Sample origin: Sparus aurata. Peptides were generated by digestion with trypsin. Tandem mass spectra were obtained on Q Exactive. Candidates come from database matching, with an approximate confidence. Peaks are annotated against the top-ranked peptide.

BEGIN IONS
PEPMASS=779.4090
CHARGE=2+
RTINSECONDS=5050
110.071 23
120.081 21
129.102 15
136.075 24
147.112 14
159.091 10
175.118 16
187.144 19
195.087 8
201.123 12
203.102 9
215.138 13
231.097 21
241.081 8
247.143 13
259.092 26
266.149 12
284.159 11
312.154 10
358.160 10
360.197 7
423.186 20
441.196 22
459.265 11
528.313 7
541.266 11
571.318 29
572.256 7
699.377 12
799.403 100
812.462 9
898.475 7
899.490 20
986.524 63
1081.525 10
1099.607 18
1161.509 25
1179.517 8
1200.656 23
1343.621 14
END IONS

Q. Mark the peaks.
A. y1 175.12 | y5 571.32 | y6 699.38 | y7 812.46 | y8 899.49 | y9 986.52 | y10 1099.61 | y11 1200.66 | b2 259.09 | b3 358.16 | b2-H2O 241.08 | b4-H2O 441.20 | a2 231.10

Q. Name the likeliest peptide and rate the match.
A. EEVTISSIQPIGER (99%)

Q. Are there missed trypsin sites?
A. Zero.

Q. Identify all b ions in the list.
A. b2 and b3.